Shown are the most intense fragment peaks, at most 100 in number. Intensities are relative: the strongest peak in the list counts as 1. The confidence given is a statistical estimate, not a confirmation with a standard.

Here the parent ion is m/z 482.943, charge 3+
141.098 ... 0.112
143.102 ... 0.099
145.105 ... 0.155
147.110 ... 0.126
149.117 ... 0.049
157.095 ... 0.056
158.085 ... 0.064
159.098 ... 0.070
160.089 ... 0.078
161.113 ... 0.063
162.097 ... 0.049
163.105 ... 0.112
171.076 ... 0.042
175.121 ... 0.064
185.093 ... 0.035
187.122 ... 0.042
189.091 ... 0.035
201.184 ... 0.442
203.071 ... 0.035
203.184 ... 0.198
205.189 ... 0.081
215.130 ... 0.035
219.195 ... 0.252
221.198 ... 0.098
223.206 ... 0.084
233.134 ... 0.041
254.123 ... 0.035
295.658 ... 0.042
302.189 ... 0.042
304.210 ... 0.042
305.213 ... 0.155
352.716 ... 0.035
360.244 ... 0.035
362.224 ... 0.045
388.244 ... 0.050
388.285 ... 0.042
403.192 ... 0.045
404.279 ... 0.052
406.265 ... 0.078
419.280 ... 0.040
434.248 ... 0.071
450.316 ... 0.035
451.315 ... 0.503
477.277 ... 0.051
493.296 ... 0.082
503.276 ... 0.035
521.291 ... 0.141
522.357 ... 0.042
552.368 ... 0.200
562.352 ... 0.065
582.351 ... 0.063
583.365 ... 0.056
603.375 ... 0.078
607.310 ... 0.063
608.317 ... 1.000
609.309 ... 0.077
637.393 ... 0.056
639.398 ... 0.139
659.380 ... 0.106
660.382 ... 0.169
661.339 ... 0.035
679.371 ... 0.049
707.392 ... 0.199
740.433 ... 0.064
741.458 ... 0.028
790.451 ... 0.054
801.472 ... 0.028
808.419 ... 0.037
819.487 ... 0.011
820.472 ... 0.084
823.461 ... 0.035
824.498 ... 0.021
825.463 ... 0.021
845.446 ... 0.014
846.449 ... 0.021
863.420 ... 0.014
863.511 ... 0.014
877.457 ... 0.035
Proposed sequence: (+304.21)-TSDVTSTK(+304.21)
How sure: probable
Formula: C47[13C]14H107N15[15N]2O22
Calculated mass: 1445.8187 Da
Cleavages seen: 7 of 7
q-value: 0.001
Taxon: Homo sapiens
Observed mass: 1445.807 Da
Order not fixed by the main ion series: none
Assignments:
b(3) 608.317
y(1) 451.315
y(2) 552.368
b(4) 707.392
tag ion 305.213
y(7)^2 521.291
y(3) 639.398
b(2) 493.296
b(1) 406.265
y(4) 740.433
prec-17^3 477.277
b(6)-18 877.457

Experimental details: Material from Homo sapiens was analysed. Sample details: strain: Calu-3; material: cells. The enzyme used for digestion was trypsin. Note that the instrument was TripleTOF 5600.